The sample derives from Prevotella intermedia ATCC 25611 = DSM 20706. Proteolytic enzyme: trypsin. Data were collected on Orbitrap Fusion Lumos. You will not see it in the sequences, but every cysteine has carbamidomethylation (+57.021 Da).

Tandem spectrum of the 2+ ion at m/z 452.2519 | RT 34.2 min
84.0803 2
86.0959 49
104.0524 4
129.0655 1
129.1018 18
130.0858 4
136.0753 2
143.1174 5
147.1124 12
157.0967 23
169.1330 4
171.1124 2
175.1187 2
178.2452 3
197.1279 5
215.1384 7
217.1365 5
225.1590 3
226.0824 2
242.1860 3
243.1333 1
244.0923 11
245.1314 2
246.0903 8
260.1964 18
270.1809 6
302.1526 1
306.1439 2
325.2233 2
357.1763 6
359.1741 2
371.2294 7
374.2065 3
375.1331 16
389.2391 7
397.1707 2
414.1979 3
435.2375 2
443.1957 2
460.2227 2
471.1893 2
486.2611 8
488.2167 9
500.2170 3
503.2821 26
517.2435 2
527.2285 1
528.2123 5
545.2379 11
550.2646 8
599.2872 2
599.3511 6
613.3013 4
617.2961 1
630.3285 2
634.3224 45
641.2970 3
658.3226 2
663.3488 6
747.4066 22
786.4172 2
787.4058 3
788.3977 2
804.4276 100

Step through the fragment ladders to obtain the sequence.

The neutral mass of the precursor (m/z 452.2519, 2+) is 902.489 Da.

y series read C-terminus first; origin at water plus a proton (19.018):
y1 147.1124: +128.0946 = K
y2 260.1964: +113.0840 = L/I
y3 389.2391: +129.0427 = E
y4 503.2821: +114.0430 = N
y5 634.3224: +131.0403 = M
y6 747.4066: +113.0842 = L/I
y7 804.4276: +57.0210 = G
From the last y ion to the intact peptide (MH+): 99.07 = V

From the N-terminus, the b series, with one proton (1.007) as its origin:
b(n) 157.0967: +156.0894 = possibly R, or G + V
b(n) 270.1809: +113.0842 = L/I

The matched peptide is VGLMNELK, calculated mass 902.490 Da. These steps cannot tell L from I.

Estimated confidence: 0.99
Peak annotations:
imm. K-NH3	84.0803
imm. L/I	86.0959
imm. M	104.0524
a2	129.1018
y1-NH3	130.0858
int(GL-CO)	143.1174
y1	147.1124
b2	157.0967
int(GL)	171.1124
int(EL-CO)	215.1384
int(LM-CO)	217.1365
int(NE-H2O)	226.0824
a3	242.1860
int(EL)	243.1333
int(NE)	244.0923
int(LM)	245.1314
int(MN)	246.0903
y2	260.1964
b3	270.1809
int(GLM)	302.1526
int(NEL)	357.1763
int(LMN)	359.1741
y3-H2O	371.2294
y6^2	374.2065
int(MNE)	375.1331
y3	389.2391
int(LMNE)	488.2167
y4	503.2821
y5-NH3	617.2961
y5	634.3224
y6	747.4066
y7-H2O	786.4172
y7-NH3	787.4058
y7	804.4276